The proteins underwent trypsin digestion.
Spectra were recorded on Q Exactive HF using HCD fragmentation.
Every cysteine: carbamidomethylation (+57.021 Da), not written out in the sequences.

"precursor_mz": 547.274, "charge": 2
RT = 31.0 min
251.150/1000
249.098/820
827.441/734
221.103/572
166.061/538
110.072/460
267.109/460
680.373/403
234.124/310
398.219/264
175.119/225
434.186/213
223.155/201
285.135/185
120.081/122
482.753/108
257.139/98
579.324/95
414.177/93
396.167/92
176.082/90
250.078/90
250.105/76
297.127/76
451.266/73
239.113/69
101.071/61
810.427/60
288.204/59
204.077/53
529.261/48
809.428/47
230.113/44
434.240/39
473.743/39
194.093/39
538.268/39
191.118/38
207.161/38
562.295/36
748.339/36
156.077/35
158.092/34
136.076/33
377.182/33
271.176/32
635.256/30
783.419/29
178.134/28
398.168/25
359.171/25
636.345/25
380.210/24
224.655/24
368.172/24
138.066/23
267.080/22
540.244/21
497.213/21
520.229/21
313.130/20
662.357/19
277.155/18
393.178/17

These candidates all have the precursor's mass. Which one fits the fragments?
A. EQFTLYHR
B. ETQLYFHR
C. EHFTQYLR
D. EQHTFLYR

The answer is C. A count of matched b and y ions gives 2 for A, 2 for B, 9 for C and 3 for D.

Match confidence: 99%
Explained peaks: [(175.119, "y1+"), (288.204, "y2+"), (451.266, "y3+"), (579.324, "y4+"), (680.373, "y5+"), (827.441, "y6+"), (482.753, "y7++"), (267.109, "b2+"), (414.177, "b3+"), (158.092, "y1-NH3+"), (271.176, "y2-NH3+"), (434.240, "y3-NH3+"), (562.295, "y4-NH3+"), (662.357, "y5-H2O+"), (809.428, "y6-H2O+"), (249.098, "b2-H2O+"), (396.167, "b3-H2O+"), (497.213, "b4-H2O+"), (239.113, "a2+"), (538.268, "precursor-H2O++"), (230.113, "int(TQ)"), (257.139, "int(HF-CO)"), (277.155, "int(YL)"), (285.135, "int(HF)"), (359.171, "int(FTQ-H2O)"), (377.182, "int(FTQ)"), (393.178, "int(TQY)"), (540.244, "int(FTQY)"), (101.071, "imm. Q"), (110.072, "imm. H"), (120.081, "imm. F"), (136.076, "imm. Y")]